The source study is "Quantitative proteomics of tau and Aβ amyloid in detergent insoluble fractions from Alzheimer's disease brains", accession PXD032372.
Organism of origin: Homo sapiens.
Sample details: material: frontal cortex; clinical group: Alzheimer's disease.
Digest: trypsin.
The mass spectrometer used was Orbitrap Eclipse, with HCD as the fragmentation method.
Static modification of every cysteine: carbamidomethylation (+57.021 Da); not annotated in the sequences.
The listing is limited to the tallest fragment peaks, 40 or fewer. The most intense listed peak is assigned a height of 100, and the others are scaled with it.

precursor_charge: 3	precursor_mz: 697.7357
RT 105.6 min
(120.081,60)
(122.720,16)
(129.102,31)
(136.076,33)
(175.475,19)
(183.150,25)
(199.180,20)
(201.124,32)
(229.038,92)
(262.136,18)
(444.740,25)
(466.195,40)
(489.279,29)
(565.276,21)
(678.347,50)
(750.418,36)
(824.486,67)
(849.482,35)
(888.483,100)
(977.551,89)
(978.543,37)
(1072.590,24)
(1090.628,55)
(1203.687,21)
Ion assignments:
466.195,y4
565.276,y5
678.347,y6
888.483,y8
444.740,y8(2+)
750.418,b7
849.482,b8
977.551,b9
489.279,b9(2+)
1090.628,b10
1203.687,b11
129.102,y1-H2O
824.486,y8-CH4SO
201.124,a2
First choice: EVLASHLVQLIPILVN[Deamidated]GM[Oxidation]K, probability 85%; else other, probability 15%
Molecular formula: C95H163N23O27S
Intensity explained: 65%
Backbone bonds with an ion: 8 of 18
Organism: Homo sapiens
Neutral mass: 2090.185 Da